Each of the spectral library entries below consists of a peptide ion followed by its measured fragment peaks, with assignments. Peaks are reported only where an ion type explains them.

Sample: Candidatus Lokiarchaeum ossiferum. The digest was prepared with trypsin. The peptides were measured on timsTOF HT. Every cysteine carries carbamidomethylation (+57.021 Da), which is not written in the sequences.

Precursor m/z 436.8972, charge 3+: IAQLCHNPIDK
245.110 (11) = y2-NH3;
362.184 (10) = b6^2;
362.193 (20) = y6^2;
412.140 (16) = internal CHN;
433.702 (17) = y7-NH3^2;
472.275 (38) = y4;
498.754 (55) = y8^2;
515.267 (10) = b9-H2O^2;
553.778 (25) = y9-H2O^2;
554.266 (30) = y9-NH3^2;
562.783 (20) = y9^2;
568.309 (13) = y5-H2O;
586.309 (20) = b5;
589.784 (16) = y10-NH3^2;
598.297 (100) = y10^2;
723.383 (22) = y6;
837.407 (18) = b7;
883.414 (34) = y7;
934.457 (11) = b8;
996.488 (32) = y8
How sure: 99%

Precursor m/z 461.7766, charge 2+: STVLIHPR
255.145 (4) = y2-NH3;
270.143 (17) = b3-H2O;
272.171 (17) = y2;
288.160 (10) = b3;
318.202 (8) = y5^2;
392.202 (4) = y3-NH3;
409.231 (29) = y3;
418.262 (9) = y7^2;
504.304 (3) = y4-H2O;
522.313 (73) = y4;
618.372 (10) = y5-NH3;
635.399 (100) = y5;
651.388 (3) = b6;
717.437 (4) = y6-NH3;
734.464 (69) = y6;
835.513 (6) = y7
How sure: 99%

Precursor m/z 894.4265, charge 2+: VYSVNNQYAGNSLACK
235.149 (4) = a2;
350.171 (4) = b3;
378.182 (4) = y3;
431.224 (3) = b4-H2O;
449.241 (5) = b4;
491.263 (6) = y4;
545.269 (4) = b5-H2O;
563.282 (13) = b5;
578.294 (6) = y5;
660.295 (4) = b6-NH3;
674.322 (6) = y6-H2O;
677.331 (3) = b6;
692.336 (100) = y6;
719.844 (5) = y13^2;
720.344 (8) = y13^2 M+1;
749.358 (28) = y7;
763.359 (22) = y14^2;
763.857 (30) = y14^2 M+1;
805.386 (10) = b7;
820.402 (30) = y8;
844.891 (4) = y15^2;
885.417 (6) = prec-H2O^2;
885.909 (27) = prec-NH3^2;
968.442 (6) = b8;
969.443 (6) = b8 M+1;
983.469 (18) = y9;
1022.460 (5) = b9-NH3;
1111.527 (8) = y10;
1225.562 (5) = y11;
1339.604 (13) = y12;
1392.671 (3) = b13-H2O
How sure: 99%

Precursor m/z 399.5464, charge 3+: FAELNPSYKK
303.173 (14) = y5-NH3^2;
311.683 (10) = y5^2;
348.154 (21) = b3;
368.701 (7) = y6^2;
420.259 (6) = y3-H2O;
438.271 (19) = y3;
489.764 (6) = y8^2;
525.301 (26) = y4;
622.353 (100) = y5;
736.399 (35) = y6;
849.474 (11) = y7;
978.516 (6) = y8
How sure: 99%